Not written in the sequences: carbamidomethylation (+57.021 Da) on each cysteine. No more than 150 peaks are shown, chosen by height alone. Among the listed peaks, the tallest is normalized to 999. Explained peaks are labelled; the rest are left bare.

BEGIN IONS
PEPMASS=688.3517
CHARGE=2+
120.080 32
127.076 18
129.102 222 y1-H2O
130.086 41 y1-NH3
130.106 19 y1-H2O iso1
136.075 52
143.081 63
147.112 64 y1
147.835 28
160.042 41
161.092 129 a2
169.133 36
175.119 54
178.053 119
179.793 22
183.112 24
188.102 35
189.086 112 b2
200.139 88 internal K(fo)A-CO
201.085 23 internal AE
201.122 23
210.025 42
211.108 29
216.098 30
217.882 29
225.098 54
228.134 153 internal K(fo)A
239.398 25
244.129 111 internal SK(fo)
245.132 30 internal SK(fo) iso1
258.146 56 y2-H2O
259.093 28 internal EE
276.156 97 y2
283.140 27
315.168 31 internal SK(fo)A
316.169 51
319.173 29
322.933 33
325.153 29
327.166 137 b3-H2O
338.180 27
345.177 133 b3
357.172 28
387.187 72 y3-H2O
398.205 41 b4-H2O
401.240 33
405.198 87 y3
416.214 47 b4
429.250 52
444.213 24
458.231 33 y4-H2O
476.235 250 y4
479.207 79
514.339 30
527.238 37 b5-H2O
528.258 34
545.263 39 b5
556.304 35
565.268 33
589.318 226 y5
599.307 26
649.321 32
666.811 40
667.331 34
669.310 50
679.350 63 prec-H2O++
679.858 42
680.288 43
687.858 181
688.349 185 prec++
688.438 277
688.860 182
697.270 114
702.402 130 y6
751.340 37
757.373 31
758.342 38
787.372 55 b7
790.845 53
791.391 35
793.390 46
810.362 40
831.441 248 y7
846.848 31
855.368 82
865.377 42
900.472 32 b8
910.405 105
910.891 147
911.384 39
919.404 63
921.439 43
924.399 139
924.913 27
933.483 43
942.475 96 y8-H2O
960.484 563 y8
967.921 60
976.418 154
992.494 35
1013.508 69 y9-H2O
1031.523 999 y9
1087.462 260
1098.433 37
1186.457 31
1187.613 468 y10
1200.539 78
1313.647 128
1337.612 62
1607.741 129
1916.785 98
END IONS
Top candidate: TSK(fo)AEELLAEEK (highly likely)
Chemical formula: C58H98N14O24
Calculated monoisotopic mass: 1374.6878 Da
Cleavages seen: 10 of 11
Taxon: Mus musculus
Observed mass: 1374.689 Da
Stretches of unproven order: T1-S2

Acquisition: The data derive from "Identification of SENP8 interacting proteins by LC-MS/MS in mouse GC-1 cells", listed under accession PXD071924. Sample from Mus musculus. The sample: strain: GC-1 spermatogonial cell line; material: cell lysate; genotype: Flag-SENP8 overexpression; extract: anti-Flag immunoprecipitation, in-gel digest. Digestion was done with trypsin. Analysis was carried out on Orbitrap Fusion Lumos. Charge deconvolution was applied to those fragments whose charge was readable.